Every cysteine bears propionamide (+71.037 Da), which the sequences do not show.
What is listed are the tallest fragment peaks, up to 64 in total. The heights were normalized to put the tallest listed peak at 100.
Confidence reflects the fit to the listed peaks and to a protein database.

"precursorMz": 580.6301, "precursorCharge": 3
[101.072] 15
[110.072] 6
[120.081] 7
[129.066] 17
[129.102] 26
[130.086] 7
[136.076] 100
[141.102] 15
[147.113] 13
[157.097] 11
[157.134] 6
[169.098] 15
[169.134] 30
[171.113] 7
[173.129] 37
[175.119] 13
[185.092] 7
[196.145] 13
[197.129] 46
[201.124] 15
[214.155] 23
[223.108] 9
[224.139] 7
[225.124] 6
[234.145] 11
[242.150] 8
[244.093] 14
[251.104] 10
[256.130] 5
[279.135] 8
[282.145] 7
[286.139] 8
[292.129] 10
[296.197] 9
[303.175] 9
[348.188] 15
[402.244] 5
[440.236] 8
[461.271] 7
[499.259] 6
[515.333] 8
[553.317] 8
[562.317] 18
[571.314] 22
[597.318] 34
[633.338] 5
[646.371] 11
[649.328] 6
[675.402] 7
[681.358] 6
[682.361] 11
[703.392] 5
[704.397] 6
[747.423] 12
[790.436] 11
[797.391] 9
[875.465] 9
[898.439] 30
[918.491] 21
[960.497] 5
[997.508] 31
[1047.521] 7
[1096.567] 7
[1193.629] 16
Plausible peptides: {"GAYSPAPVVTDEIHQR": 0.99}
Elemental formula: C76H118N22O25
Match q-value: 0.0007
Residues whose order the peaks leave open: G1-A2, P5-A6
Peak assignments: y1 (175.119), y2 (303.175), y3 (440.236), y4 (553.317), y5 (682.361), y6 (797.391), y7 (898.439), y8 (997.508), y8 2+ (499.259), y9 (1096.567), y10 (1193.629), y10 2+ (597.318), y12 2+ (681.358), b2 (129.066), b3 (292.129), a2 (101.072), internal SPA (256.130), internal PVV (296.197), immonium H (110.072), immonium Y (136.076)

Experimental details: Protein cleavage by trypsin. Recorded on Q Exactive.